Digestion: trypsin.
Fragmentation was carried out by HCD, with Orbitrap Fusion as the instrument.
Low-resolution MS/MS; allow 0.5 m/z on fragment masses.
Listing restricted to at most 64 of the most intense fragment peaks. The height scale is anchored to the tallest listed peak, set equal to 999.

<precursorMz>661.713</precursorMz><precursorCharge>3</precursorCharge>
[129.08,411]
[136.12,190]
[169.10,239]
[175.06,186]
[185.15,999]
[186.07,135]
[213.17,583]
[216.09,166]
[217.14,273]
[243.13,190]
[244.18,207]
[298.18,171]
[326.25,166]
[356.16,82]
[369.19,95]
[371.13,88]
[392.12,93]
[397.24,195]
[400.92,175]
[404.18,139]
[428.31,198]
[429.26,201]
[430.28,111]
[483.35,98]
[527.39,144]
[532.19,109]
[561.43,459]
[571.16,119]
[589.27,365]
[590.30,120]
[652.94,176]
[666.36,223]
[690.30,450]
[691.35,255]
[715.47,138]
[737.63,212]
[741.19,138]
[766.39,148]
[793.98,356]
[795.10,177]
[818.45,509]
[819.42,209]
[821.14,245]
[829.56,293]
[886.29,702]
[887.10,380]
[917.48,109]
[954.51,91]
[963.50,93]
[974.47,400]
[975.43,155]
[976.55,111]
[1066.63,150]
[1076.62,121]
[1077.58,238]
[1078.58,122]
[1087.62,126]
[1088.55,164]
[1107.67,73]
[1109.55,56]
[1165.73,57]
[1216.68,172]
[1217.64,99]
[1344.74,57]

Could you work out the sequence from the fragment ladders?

Since the precursor at m/z 661.713 has charge 3+, its neutral mass is 1982.117 Da.

Starting from water plus a proton (19.018), the y series reads from the C-terminus:
y1 175.06: +156.04 = R
y3 404.18: +229.12 = a gap (could be D + N, or K/Q + T, in either order)
y4 532.19: +128.01 = K/Q
y5 589.27: +57.08 = G
y6 690.30: +101.03 = T
y7 818.45: +128.15 = K/Q
y8 917.48: +99.03 = V
y9 974.47: +56.99 = G
y10 1087.62: +113.15 = L/I
y11 1216.68: +129.06 = E
y12 1344.74: +128.06 = K/Q
Intact peptide (MH+) less the final y ion: 638.38 = a gap, not read here

The b series is read from the N-terminus and starts from a proton (1.007):
b2 213.17: +212.16 = a gap (could be D + P, or L/I + V, in either order)
b3 326.25: +113.08 = L/I
b4 397.24: +70.99 = A
b(n) 1066.63: +669.39 = a gap, not read here
b(n) 1165.73: +99.10 = V

From b 397.24, y 1344.74 and the neutral mass: 242.15 = a gap (could be E + L/I, or K/Q + N, in either order)

Partial sequence: [212.16]LA[242.15](K/Q)ELGV(K/Q)TG(K/Q)[229.12]R. Any L could be I.

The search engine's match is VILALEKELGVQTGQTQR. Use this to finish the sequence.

Gap 212.16 -> VI (212.152)
Gap 242.15 -> LE (242.127)
Gap 229.12 -> TQ (229.106)
The whole peptide comes to 1982.116 Da, against 1982.117 measured.

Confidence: very high, 99%
Peak labels:
mz,ion
175.06,y1
404.18,y3
532.19,y4
589.27,y5
690.30,y6
818.45,y7
917.48,y8
974.47,y9
1087.62,y10
1216.68,y11
1344.74,y12
737.63,y13++
793.98,y14++
829.56,y15++
886.29,y16++
213.17,b2
326.25,b3
397.24,b4
1066.63,b10
1165.73,b11
185.15,a2
298.18,a3
590.30,y5 isotope
691.35,y6 isotope
819.42,y7 isotope
975.43,y9 isotope
1217.64,y11 isotope